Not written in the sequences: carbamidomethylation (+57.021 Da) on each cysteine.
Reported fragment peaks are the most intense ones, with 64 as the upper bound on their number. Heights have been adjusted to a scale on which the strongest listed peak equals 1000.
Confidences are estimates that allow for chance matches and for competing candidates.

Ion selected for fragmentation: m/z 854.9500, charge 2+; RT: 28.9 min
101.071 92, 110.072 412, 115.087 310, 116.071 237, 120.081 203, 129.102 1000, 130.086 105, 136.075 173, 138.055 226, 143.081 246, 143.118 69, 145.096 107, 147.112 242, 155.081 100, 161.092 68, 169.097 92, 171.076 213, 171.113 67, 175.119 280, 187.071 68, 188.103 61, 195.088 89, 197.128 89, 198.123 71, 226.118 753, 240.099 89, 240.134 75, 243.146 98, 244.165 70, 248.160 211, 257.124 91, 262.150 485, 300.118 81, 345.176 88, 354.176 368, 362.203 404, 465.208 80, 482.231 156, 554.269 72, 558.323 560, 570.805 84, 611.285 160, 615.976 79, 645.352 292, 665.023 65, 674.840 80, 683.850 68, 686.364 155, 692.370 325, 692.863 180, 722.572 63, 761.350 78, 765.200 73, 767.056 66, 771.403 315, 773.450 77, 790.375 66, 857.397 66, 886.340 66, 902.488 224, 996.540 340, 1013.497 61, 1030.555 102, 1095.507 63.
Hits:
#1 (-17.03)-QITPQQQEKSPVNTK: almost certain, 99%
Mass error: +3.7 ppm; Explained intensity: 40%; Source protein: DNA-dependent protein kinase catalytic subunit (PRKDC, P78527); Protein positions: 1043-1057; Measured neutral mass: 1707.885 Da
Matched peaks: 147.112 [y1 +K] | 248.160 [y2 +T] | 362.203 [y3 +N] | 558.323 [y5 +PV] | 645.352 [y6 +S] | 773.450 [y7 +K] | 902.488 [y8 +E] | 1030.555 [y9 +Q] | 692.370 [y12++ +PQQ] | 129.102 [y1-H2O] | 130.086 [y1-NH3] | 345.176 [y3-NH3] | 570.805 [y10-H2O++] | 683.850 [y12-NH3++] | 790.375 [b7-NH3] | 197.128 [a2] | 354.176 [internal-PQQ] | 482.231 [internal-PQQQ] | 101.071 [immonium Q]

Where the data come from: In terms of species, the sample is from Homo sapiens. Sample conditions: material: fibroblast cells; treatment: interleukin 1-beta; extract: nuclear protein fraction; method: data-dependent LC-MS/MS, Q Exactive, label-free. Protein digestion was performed with trypsin. Fragmentation type: HCD.